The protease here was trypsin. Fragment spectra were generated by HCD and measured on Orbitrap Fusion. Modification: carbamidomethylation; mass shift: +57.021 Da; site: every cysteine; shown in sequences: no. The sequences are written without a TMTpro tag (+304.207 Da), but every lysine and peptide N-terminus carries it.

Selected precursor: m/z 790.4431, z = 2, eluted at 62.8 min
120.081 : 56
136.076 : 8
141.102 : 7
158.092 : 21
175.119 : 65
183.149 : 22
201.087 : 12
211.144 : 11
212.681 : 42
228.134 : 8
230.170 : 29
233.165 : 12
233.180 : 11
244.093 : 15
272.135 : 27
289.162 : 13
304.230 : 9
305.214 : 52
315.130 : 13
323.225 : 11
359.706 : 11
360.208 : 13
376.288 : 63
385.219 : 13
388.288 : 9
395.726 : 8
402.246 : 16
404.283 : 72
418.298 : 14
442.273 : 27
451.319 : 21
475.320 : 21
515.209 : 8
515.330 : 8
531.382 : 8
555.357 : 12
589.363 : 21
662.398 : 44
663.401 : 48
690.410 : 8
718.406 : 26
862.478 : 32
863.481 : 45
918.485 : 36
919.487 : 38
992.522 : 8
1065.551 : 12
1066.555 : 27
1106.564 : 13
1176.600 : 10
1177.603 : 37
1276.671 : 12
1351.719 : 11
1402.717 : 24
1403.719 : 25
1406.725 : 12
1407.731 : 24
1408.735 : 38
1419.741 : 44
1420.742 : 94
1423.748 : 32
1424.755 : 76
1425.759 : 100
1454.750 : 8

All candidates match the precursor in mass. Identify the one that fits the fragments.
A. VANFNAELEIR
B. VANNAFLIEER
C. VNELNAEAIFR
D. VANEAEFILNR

D fits best. Count of matched b and y ions: 5 for A, 5 for B, 3 for C and 13 for D.

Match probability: 99%
Assigned peaks:
  120.081 imm F
  158.092 y1-NH3
  175.119 y1
  272.135 y2-NH3
  289.162 y2
  305.214 intact tag
  315.130 int(ANE)
  376.288 a1
  385.219 y3-NH3
  402.246 y3
  404.283 b1
  475.320 b2
  515.330 y4
  589.363 b3
  662.398 y5
  690.410 a4
  718.406 b4
  862.478 y7
  918.485 b6
  919.487 b6 isotope
  1065.551 b7
  1176.600 y10